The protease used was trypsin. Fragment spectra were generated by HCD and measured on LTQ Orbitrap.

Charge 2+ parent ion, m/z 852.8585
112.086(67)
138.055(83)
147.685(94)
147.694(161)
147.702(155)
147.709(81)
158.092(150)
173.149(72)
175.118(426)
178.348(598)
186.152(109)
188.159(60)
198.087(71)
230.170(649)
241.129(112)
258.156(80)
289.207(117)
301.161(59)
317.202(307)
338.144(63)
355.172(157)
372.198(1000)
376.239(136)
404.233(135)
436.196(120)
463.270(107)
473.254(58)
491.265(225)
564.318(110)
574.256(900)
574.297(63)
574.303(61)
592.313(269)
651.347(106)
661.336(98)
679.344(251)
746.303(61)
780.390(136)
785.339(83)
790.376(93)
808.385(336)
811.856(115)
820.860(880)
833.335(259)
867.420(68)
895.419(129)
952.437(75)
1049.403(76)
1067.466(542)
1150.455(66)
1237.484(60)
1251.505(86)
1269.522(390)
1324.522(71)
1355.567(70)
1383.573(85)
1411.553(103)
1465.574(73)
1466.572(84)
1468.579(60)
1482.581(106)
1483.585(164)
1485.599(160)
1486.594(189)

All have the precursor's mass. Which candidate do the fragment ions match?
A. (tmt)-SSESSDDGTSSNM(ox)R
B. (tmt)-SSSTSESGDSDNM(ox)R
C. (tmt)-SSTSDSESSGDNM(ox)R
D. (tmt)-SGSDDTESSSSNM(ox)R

B

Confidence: 0.99
Fragment annotation:
  175.12 y1
  436.20 y3
  317.20 b1
  404.23 b2
  491.27 b3
  592.31 b4
  679.34 b5
  808.39 b6
  895.42 b7
  952.44 b8
  1067.47 b9
  1269.52 b11
  1383.57 b12
  158.09 y1-NH3
  258.16 y2-CH4SO
  372.20 y3-CH4SO
  574.26 y5-CH4SO
  746.30 y7-CH4SO
  833.34 y8-CH4SO
  1150.46 y11-CH4SO
  1237.48 y12-CH4SO
  1324.52 y13-CH4SO
  473.25 b3-H2O
  574.30 b4-H2O
  661.34 b5-H2O
  790.38 b6-H2O
  1251.51 b11-H2O
  289.21 a1
  376.24 a2
  463.27 a3
  564.32 a4
  651.35 a5
  780.39 a6
  867.42 a7
  1355.57 a12
  820.86 precursor-CH4SO^2
  112.09 imm(R-NH3)
  230.17 cleaved tag